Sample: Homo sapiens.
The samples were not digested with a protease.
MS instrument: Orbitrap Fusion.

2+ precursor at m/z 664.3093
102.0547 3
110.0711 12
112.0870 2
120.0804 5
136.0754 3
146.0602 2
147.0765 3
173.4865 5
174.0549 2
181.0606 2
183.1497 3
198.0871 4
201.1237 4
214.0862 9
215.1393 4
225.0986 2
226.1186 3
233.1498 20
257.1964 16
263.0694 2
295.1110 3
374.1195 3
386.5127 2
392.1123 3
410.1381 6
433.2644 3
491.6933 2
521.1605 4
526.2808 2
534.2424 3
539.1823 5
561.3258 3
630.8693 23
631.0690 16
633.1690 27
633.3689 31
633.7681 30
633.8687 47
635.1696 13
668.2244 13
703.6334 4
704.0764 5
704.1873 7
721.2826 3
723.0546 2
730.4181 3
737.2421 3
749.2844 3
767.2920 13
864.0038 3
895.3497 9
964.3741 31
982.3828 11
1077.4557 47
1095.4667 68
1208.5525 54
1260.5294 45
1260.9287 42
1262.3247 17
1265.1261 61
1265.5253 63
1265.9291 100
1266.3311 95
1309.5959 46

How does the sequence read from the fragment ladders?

The precursor at m/z 664.3093 with charge 2+ has a neutral mass of 1326.604 Da.

y series from the C-terminal end, starting value H2O + H+ (19.018):
y2 233.1498: +214.1320 = tentatively L/I + T, order unknown
y4 433.2644: +200.1146 = tentatively L/I + S, or T + V, order unknown
y5 561.3258: +128.0614 = Q
What is left from the last y ion to MH+: 766.29 = a gap that this step does not resolve

b ladder from the N-terminus, baseline proton = 1.007:
b2 295.1110: +294.1037 = tentatively F + M(+15.99), or M + Y, order unknown
b3 410.1381: +115.0271 = D
b4 539.1823: +129.0442 = E
b5 668.2244: +129.0421 = E
b6 767.2920: +99.0676 = V
b7 895.3497: +128.0577 = Q
b8 982.3828: +87.0331 = S
b9 1095.4667: +113.0839 = L/I
b10 1208.5525: +113.0858 = L/I
From the final b ion to the full peptide (MH+, water subtracted): 101.05 = T

From these steps alone: [294.1037 Da]DEEVQSLLT. Mass does not tell L from I, so L stands for either.

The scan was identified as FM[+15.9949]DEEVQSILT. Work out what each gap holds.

FM[+15.9949] accounts for the 294.1037 gap (calc. 294.104).
Peptide mass: 1326.601 Da (calculated).

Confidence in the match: high, 99%
Matched peaks: y1-H2O (102.0547) | F immonium (120.0804) | y2-H2O (215.1393) | y2 (233.1498) | b2 (295.1110) | int DEE (374.1195) | int M[+15.9949]DE (392.1123) | b3 (410.1381) | y4 (433.2644) | b4 (539.1823) | y5 (561.3258) | b5 (668.2244) | b6-H2O (749.2844) | b6 (767.2920) | b7 (895.3497) | b8-H2O (964.3741) | b8 (982.3828) | b9-H2O (1077.4557) | b9 (1095.4667) | b10 (1208.5525)